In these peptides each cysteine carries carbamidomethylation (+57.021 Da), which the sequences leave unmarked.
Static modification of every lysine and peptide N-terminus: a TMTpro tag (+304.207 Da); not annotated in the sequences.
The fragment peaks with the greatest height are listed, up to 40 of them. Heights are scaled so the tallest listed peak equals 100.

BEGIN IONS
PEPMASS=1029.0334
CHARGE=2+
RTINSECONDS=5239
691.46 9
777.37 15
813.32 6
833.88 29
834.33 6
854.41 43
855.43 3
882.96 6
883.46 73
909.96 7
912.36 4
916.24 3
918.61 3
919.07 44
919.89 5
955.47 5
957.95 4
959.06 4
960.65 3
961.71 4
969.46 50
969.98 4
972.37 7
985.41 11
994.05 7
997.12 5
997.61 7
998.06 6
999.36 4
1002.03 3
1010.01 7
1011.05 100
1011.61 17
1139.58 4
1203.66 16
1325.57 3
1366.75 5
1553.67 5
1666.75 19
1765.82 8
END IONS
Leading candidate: TDGLYPSTGEDLLVATT (prob. 0.90)
Chemical formula: C84[13C]7H146N18[15N]2O33; Monoisotopic mass: 2056.0537 Da; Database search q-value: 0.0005; Protein's organism: Streptomyces formicae; Neutral mass: 2056.052 Da
Fragment annotation: 1203.66: y12 | 1366.75: y13 | 691.46: b4 | 854.41: b5 | 1139.58: b8 | 1325.57: b10 | 1553.67: b12 | 1666.75: b13 | 1765.82: b14 | 855.43: b5 iso1

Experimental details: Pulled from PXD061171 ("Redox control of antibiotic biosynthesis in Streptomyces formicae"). Origin (species): Streptomyces formicae. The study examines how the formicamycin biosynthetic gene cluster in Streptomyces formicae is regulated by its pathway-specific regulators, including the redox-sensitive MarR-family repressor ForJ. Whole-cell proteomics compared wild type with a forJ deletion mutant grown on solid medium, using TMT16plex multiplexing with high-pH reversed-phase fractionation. Recorded for this sample: material: whole-cell biomass; medium: SFM agar; time: 5 days growth. The protease used was trypsin. Spectra from Orbitrap Eclipse, fragmentation method CID. Fragments were measured at unit resolution, so match them within 0.5 m/z.